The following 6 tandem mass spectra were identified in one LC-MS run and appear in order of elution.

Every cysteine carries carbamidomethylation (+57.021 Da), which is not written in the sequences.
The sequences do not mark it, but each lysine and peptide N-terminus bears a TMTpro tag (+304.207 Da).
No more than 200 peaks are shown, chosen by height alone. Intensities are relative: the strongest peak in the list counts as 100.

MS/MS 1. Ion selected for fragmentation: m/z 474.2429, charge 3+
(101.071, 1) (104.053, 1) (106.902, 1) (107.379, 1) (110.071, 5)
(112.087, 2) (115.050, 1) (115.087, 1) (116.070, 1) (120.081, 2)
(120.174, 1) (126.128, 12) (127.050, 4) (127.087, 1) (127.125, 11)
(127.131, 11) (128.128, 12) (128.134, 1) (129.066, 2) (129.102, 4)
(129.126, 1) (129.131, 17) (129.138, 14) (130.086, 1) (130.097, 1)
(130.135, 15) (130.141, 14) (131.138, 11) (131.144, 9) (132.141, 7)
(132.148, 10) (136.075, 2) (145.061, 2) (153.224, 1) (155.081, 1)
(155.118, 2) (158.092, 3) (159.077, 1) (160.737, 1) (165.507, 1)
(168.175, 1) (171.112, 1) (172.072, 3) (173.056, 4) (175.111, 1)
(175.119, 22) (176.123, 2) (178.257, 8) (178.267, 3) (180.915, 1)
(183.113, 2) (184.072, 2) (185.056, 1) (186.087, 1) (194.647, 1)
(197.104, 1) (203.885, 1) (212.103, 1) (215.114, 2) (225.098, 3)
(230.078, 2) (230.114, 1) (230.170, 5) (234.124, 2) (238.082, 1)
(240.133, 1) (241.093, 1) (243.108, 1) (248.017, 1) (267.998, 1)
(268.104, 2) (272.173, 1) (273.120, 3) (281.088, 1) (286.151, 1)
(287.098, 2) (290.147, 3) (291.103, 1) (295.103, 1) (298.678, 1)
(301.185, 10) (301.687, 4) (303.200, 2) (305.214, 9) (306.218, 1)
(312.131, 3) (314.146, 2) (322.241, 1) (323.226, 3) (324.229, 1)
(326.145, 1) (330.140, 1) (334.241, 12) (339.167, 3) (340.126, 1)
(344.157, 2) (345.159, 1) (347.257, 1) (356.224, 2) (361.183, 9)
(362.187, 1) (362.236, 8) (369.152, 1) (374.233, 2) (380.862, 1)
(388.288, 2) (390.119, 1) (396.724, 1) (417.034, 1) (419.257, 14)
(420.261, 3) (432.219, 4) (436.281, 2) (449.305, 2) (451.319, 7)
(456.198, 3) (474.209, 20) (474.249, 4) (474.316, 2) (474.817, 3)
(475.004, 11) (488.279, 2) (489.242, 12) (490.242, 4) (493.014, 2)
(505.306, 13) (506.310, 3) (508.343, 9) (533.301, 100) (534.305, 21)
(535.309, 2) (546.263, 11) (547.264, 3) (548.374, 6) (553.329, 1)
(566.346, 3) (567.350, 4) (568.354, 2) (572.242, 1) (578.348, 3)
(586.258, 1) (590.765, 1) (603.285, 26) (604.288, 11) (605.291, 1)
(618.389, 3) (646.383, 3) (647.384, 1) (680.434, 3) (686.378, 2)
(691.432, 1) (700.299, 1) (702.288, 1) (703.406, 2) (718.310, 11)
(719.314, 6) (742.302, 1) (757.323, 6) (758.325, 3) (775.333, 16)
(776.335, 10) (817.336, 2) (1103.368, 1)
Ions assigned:
mz,ion
175.119,y_1
290.147,y_2
361.183,y_3
432.219,y_4
489.242,y_5
546.263,y_6
603.285,y_7
718.310,y_8
775.333,y_9
362.236,b_1
419.257,b_2
533.301,b_3
646.383,b_4
703.406,b_5
158.092,y_1-NH3
273.120,y_2-NH3
344.157,y_3-NH3
586.258,y_7-NH3
700.299,y_8-H2O
757.323,y_9-H2O
686.378,b_5-NH3
334.241,a_1
505.306,a_3
618.389,a_4
101.071,GA-CO internal
115.050,GG internal
129.066,GA internal
145.061,GD-CO internal
171.112,IG internal
172.072,GN internal
173.056,GD internal
186.087,GGA internal
230.078,GDG internal
243.108,GGGA internal
287.098,GDGG internal
112.087,imm R-NH3
305.214,intact tag
126.128,reporter
127.125,reporter
127.131,reporter
128.128,reporter
128.134,reporter
129.126,reporter
129.131,reporter
129.138,reporter
130.135,reporter
130.141,reporter
131.138,reporter
131.144,reporter
132.141,reporter
132.148,reporter
176.123,y_1+i
306.218,intact tag+i
362.187,y_3+i
420.261,b_2+i
490.242,y_5+i
506.310,a_3+i
534.305,b_3+i
535.309,b_3+2i
547.264,y_6+i
604.288,y_7+i
605.291,y_7+2i
647.384,b_4+i
719.314,y_8+i
758.325,y_9-H2O+i
776.335,y_9+i
Best match: GGNIGDGGGAADR (almost certain, 99%)
Intensity explained: 70% | Bonds covered: 12 of 12 | Order taken from the database: none

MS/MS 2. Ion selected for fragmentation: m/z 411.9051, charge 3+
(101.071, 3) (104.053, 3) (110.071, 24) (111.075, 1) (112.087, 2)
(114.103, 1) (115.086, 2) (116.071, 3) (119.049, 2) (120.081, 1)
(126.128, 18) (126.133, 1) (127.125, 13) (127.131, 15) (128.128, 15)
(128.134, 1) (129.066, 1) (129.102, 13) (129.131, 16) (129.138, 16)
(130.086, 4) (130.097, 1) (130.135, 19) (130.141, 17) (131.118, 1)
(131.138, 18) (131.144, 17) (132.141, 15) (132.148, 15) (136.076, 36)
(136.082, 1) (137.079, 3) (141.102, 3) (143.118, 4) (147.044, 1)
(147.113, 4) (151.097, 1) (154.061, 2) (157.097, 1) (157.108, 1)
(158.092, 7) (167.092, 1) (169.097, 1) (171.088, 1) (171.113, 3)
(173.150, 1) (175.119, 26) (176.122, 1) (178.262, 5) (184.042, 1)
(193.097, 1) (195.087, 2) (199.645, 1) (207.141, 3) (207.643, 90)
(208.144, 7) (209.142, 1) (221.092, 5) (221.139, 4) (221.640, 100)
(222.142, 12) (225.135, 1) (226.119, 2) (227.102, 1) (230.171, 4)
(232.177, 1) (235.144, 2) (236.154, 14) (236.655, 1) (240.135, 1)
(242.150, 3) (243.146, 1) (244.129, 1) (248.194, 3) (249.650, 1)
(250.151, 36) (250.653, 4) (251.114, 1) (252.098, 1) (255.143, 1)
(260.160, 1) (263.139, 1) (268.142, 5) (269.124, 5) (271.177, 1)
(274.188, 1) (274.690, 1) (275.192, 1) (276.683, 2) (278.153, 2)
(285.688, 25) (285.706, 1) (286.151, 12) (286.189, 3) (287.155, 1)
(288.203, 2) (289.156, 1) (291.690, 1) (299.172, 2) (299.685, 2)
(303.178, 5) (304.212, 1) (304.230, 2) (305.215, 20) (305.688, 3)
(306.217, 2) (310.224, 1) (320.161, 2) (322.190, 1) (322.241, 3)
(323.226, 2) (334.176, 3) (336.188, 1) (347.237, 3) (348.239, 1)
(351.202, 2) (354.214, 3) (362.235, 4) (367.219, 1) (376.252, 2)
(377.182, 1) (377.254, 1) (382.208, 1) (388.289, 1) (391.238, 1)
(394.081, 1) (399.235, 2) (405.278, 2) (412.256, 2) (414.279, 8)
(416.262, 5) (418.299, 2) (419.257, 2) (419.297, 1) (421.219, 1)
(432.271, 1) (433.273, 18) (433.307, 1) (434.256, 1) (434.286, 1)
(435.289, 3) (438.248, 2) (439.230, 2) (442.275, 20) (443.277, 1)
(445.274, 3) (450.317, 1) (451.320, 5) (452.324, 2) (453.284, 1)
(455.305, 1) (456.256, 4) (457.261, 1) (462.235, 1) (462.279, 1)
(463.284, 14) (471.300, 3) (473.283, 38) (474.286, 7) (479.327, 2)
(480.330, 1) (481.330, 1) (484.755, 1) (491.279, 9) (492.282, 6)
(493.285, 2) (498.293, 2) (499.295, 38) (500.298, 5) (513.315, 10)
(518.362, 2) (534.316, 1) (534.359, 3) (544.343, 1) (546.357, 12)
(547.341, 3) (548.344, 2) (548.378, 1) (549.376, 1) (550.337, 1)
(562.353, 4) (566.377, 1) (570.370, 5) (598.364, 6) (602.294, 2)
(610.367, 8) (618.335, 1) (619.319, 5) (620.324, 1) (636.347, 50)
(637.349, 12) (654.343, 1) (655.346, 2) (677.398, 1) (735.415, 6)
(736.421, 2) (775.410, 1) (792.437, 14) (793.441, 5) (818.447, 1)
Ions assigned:
mz,ion
175.119,y_1
303.178,y_2
416.262,y_3
473.283,y_4
636.347,y_5
735.415,y_6
792.437,y_7
442.275,b_1
221.640,b_1^2
499.295,b_2
250.151,b_2^2
598.364,b_3
299.685,b_3^2
818.447,b_5
157.108,y_1-H2O
158.092,y_1-NH3
286.151,y_2-NH3
399.235,y_3-NH3
456.256,y_4-NH3
619.319,y_5-NH3
775.410,y_7-NH3
414.279,a_1
471.300,a_2
570.370,a_3
129.102,GV-CO internal
143.118,GL-CO internal
157.097,GV internal
171.113,GL internal
193.097,YG-CO internal
221.092,YG internal
235.144,VY-CO internal
242.150,LQ internal
263.139,VY internal
299.172,GLQ internal
320.161,GVY internal
334.176,YGL internal
377.182,GVYG internal
462.235,YGLQ internal
101.071,imm Q
110.071,imm H
112.087,imm R-NH3
136.076,imm Y
305.215,intact tag
126.128,reporter
126.133,reporter
127.125,reporter
127.131,reporter
128.128,reporter
128.134,reporter
129.131,reporter
129.138,reporter
130.135,reporter
130.141,reporter
131.138,reporter
131.144,reporter
132.141,reporter
132.148,reporter
111.075,imm H+i
137.079,imm Y+i
176.122,y_1+i
222.142,b_1^2+i
250.653,b_2^2+i
287.155,y_2-NH3+i
306.217,intact tag+i
443.277,b_1+i
457.261,y_4-NH3+i
474.286,y_4+i
500.298,b_2+i
620.324,y_5-NH3+i
637.349,y_5+i
736.421,y_6+i
793.441,y_7+i
Best match: HGVYGLQR (almost certain, 99%)
Intensity explained: 65% | Bonds covered: 7 of 7 | Order taken from the database: none

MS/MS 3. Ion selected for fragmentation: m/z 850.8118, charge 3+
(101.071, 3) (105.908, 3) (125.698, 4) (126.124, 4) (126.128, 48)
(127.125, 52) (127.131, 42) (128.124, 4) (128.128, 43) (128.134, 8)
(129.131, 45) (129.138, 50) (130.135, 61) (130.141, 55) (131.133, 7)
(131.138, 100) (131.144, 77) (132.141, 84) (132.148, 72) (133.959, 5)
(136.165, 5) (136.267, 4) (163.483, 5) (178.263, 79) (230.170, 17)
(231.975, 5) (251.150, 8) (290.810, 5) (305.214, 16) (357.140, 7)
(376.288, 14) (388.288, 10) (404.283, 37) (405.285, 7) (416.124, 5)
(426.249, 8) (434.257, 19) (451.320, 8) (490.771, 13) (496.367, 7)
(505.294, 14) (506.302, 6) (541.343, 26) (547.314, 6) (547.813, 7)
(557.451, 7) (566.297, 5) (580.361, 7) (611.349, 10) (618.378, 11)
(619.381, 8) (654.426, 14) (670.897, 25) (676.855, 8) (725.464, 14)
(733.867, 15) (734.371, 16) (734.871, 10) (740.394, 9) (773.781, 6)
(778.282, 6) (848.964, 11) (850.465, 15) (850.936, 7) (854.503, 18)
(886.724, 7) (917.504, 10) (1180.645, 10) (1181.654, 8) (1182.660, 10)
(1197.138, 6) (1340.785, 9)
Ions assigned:
mz,ion
451.320,y_1
611.349,y_2
740.394,y_3
1340.785,y_6
670.897,y_6^2
848.964,y_10^2
404.283,b_1
541.343,b_2
654.426,b_3
725.464,b_4
854.503,b_5
376.288,a_1
357.140,PSGD internal
305.214,intact tag
126.124,reporter
126.128,reporter
127.125,reporter
127.131,reporter
128.124,reporter
128.128,reporter
128.134,reporter
129.131,reporter
129.138,reporter
130.135,reporter
130.141,reporter
131.133,reporter
131.138,reporter
131.144,reporter
132.141,reporter
132.148,reporter
405.285,b_1+i
Best match: VHLAEPSGDPAKECK (almost certain, 99%)
Intensity explained: 70% | Bonds covered: 9 of 14 | Order taken from the database: P6-D9, P10-K12

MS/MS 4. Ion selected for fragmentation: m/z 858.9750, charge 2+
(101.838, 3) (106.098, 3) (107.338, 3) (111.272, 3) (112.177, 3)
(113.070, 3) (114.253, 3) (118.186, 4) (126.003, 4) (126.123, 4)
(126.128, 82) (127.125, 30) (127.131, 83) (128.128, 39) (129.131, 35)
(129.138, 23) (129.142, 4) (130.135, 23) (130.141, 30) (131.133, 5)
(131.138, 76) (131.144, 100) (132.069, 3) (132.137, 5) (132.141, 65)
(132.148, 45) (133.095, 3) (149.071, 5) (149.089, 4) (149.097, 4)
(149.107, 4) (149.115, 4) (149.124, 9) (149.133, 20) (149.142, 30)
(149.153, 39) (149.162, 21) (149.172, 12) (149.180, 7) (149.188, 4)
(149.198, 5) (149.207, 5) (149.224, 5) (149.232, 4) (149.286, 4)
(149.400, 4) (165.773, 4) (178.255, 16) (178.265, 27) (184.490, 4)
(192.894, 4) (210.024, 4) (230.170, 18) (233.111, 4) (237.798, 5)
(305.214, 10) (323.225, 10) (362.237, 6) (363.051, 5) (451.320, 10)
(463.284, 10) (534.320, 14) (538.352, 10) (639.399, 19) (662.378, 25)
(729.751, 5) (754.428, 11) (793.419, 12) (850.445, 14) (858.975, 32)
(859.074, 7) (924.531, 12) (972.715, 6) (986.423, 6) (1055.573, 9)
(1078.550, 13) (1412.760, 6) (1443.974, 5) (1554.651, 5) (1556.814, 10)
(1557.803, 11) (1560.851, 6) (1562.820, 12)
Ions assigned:
mz,ion
451.320,y_1
538.352,y_2
639.399,y_3
754.428,y_4
924.531,y_6
1055.573,y_7
362.237,b_1
463.284,b_2
534.320,b_3
662.378,b_4
793.419,b_5
850.445,b_6
1078.550,b_8
858.975,p^2
305.214,intact tag
126.123,reporter
126.128,reporter
127.125,reporter
127.131,reporter
128.128,reporter
129.131,reporter
129.138,reporter
129.142,reporter
130.135,reporter
130.141,reporter
131.133,reporter
131.138,reporter
131.144,reporter
132.137,reporter
132.141,reporter
132.148,reporter
Best match: GTAQMGIDTSK (almost certain, 99%)
Intensity explained: 68% | Bonds covered: 10 of 10 | Order taken from the database: none

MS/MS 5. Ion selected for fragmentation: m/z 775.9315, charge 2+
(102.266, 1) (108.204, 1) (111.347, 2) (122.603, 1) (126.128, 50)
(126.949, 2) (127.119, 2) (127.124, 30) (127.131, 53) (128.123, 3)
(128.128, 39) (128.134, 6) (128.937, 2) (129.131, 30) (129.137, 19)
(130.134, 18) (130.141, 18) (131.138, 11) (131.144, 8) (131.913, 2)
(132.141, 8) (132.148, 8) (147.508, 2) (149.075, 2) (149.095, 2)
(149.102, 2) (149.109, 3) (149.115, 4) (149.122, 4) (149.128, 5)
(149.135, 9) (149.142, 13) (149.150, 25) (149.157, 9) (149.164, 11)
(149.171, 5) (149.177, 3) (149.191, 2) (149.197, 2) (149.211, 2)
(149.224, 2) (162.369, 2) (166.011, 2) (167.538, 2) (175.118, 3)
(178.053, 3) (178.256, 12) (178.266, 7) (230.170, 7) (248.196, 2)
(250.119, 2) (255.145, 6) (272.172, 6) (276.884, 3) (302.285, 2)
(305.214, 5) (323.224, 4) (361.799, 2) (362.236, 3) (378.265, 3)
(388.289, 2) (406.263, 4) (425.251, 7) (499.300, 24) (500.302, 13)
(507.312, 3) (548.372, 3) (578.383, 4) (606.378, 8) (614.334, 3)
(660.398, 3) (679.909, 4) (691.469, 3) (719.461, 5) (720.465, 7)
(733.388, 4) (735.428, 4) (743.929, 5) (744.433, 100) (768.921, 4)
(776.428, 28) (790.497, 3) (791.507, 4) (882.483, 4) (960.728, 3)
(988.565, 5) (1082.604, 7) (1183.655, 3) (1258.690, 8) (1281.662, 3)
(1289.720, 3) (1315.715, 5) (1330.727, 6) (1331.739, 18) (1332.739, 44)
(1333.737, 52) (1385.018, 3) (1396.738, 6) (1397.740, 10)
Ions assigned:
mz,ion
175.118,y_1
272.172,y_2
499.300,y_4
614.334,y_5
406.263,b_1
507.312,b_2
606.378,b_3
719.461,b_4
790.497,b_5
255.145,y_2-NH3
988.565,b_7-CH4SO
378.265,a_1
578.383,a_3
691.469,a_4
743.929,p-CH4SO^2
305.214,intact tag
126.128,reporter
127.119,reporter
127.124,reporter
127.131,reporter
128.123,reporter
128.128,reporter
128.134,reporter
129.131,reporter
129.137,reporter
130.134,reporter
130.141,reporter
131.138,reporter
131.144,reporter
132.141,reporter
132.148,reporter
500.302,y_4+i
Best match: TTVLAM(+15.99)DQVPR (highly likely, 90%)
Intensity explained: 44% | Bonds covered: 9 of 10 | Order taken from the database: Q8-V9

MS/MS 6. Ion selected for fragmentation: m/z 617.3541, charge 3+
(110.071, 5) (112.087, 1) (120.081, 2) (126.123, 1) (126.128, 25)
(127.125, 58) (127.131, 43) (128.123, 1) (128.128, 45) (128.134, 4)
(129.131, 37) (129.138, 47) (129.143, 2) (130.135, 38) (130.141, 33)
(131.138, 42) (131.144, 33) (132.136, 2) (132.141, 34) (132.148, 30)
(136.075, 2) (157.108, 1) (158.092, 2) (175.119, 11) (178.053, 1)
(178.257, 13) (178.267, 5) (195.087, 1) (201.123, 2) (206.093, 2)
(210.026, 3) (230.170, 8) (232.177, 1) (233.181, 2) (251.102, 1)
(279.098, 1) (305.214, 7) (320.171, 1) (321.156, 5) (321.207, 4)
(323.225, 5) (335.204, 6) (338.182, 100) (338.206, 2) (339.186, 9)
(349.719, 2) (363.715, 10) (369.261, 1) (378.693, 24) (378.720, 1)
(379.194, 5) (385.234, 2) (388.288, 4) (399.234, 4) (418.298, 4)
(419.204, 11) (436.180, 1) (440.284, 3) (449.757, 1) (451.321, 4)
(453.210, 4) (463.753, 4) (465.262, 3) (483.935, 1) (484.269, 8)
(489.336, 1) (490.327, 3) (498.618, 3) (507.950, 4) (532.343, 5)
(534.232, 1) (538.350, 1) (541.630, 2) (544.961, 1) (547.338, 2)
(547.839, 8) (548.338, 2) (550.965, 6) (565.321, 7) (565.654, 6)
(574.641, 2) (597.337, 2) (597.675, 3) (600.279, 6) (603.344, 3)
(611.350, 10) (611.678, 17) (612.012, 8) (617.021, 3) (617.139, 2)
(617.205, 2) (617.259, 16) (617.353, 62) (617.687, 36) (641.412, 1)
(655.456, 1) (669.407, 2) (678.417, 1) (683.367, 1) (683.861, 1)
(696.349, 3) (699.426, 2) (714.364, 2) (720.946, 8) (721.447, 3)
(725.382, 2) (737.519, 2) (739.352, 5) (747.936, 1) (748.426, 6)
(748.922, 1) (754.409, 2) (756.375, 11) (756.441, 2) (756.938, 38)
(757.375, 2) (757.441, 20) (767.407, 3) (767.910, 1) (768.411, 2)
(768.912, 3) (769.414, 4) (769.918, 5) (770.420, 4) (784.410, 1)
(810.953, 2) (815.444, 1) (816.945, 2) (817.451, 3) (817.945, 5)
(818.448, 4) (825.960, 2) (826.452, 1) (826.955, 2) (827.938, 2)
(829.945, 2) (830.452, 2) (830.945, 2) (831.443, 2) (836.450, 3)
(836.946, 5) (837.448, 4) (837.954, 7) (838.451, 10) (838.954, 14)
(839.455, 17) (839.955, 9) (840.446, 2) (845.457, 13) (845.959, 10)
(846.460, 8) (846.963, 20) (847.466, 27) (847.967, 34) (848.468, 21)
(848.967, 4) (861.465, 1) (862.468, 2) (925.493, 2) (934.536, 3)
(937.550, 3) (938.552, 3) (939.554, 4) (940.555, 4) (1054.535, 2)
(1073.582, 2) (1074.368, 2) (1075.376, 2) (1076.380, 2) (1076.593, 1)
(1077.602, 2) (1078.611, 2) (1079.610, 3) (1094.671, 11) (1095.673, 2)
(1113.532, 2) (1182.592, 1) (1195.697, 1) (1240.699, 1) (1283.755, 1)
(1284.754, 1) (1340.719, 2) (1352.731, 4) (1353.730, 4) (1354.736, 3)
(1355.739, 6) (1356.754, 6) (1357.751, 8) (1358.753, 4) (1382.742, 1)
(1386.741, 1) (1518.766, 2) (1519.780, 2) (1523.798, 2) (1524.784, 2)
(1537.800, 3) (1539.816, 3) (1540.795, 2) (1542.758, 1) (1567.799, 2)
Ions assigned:
mz,ion
175.119,y_1
338.182,y_2
453.210,y_3
756.375,y_5
378.693,y_5^2
1113.532,y_8
737.519,b_1
369.261,b_1^2
490.327,b_3^2
1094.671,b_4
547.839,b_4^2
699.426,b_6^2
756.938,b_7^2
157.108,y_1-H2O
158.092,y_1-NH3
320.171,y_2-H2O
321.156,y_2-NH3
436.180,y_3-NH3
739.352,y_5-NH3
747.936,b_7-H2O^2
748.426,b_7-NH3^2
611.350,p-H2O^3
611.678,p-NH3^3
617.353,p^3
419.204,DFR internal
534.232,DFRD internal
112.087,imm R-NH3
120.081,imm F
136.075,imm Y
305.214,intact tag
126.123,reporter
126.128,reporter
127.125,reporter
127.131,reporter
128.123,reporter
128.128,reporter
128.134,reporter
129.131,reporter
129.138,reporter
129.143,reporter
130.135,reporter
130.141,reporter
131.138,reporter
131.144,reporter
132.136,reporter
132.141,reporter
132.148,reporter
339.186,y_2+i
379.194,y_5^2+i
548.338,b_4^2+i
612.012,p-NH3^3+i
617.687,p^3+i
748.922,b_7-NH3^2+i
757.375,y_5+i
757.441,b_7^2+i
1095.673,b_4+i
Best match: KLEDFRDYR (almost certain, 99%)
Intensity explained: 61% | Bonds covered: 6 of 8 | Order taken from the database: L2-E3, F5-R6

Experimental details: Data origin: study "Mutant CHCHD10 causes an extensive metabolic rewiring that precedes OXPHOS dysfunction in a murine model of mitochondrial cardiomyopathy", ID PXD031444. The material is from Mus musculus. The study asks how mutant CHCHD10 drives metabolic rewiring and the mitochondrial integrated stress response in the heart before bioenergetic failure. Heart tissue from CHCHD10 knock-in mutant mice and wild-type controls was profiled by proteomics. The digesting enzyme was trypsin. Instrument used: Orbitrap Fusion Lumos. Fragmentation used: HCD.